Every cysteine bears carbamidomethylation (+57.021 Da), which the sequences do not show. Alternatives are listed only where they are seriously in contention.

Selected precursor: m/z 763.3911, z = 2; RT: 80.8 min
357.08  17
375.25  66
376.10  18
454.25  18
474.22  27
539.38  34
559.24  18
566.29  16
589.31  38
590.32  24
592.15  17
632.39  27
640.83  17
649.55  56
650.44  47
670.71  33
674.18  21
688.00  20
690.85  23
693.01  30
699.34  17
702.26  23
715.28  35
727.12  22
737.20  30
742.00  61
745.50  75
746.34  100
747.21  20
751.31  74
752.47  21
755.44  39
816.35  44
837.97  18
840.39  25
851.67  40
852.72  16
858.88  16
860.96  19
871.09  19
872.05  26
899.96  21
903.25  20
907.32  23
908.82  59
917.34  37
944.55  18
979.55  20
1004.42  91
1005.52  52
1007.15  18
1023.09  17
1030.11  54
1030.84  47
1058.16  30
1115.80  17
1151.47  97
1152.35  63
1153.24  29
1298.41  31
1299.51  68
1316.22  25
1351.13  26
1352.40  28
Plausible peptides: not identified
Observed mass: 1524.768 Da

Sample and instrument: The sample was sourced from Mus musculus. Sample details: strain: TtT/GF; material: cultured cells; silac mix: vehicle (light) and TGFβ (heavy); fraction: fraction 3. The peptides result from digestion with trypsin. Mass spectrometer used: LTQ Orbitrap. Fragment m/z values are accurate only to about 0.5.